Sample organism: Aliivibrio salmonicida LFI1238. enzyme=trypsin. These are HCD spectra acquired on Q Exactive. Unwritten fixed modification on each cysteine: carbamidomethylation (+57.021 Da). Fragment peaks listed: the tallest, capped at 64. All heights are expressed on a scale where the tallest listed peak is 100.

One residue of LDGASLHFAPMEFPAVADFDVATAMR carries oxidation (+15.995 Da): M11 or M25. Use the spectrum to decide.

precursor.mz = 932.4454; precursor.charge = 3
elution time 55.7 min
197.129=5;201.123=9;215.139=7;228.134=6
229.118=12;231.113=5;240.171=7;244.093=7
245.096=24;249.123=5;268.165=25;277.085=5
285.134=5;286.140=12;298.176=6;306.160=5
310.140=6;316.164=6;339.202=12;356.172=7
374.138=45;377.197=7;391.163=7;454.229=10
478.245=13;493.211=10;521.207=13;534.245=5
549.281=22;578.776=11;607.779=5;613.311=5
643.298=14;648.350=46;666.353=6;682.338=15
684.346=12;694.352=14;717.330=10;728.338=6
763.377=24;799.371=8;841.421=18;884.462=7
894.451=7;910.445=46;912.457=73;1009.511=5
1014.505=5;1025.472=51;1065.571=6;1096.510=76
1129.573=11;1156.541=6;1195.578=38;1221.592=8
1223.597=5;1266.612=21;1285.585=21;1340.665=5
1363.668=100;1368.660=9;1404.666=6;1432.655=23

LDGASLHFAPM[Oxidation]EFPAVADFDVATAMR, modified at M11. ion(s): y9 at 1025.472, y10 at 1096.510 and y13 at 1363.668 | fits: M11 | does not fit: M25.

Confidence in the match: high, 99%
Assignments: 201.123 a2 | 229.118 b2 | 231.113 y4-NH3 2+ | 244.093 int DGA | 245.096 int PM[Oxidation] | 268.165 int PAV | 277.085 int M[Oxidation]E | 285.134 int HF | 286.140 b3 | 306.160 y2 | 316.164 y6-NH3 2+ | 339.202 int PAVA | 356.172 int HFA | 374.138 int PM[Oxidation]E | 377.197 y3 | 454.229 int PAVAD | 478.245 y4 | 521.207 int PM[Oxidation]EF | 549.281 y5 | 578.776 b11 2+ | 643.298 b12 2+ | 648.350 y6 | 666.353 a7 | 682.338 y13 2+ | 694.352 b7 | 763.377 y7 | 841.421 b8 | 884.462 a9 | 894.451 b9-H2O | 910.445 y8 | 912.457 b9 | 1009.511 b10 | 1025.472 y9 | 1096.510 y10 | 1156.541 b11 | 1195.578 y11 | 1221.592 b12-CH4SO | 1266.612 y12 | 1285.585 b12 | 1363.668 y13 | 1368.660 b13-CH4SO | 1404.666 a13 | 1432.655 b13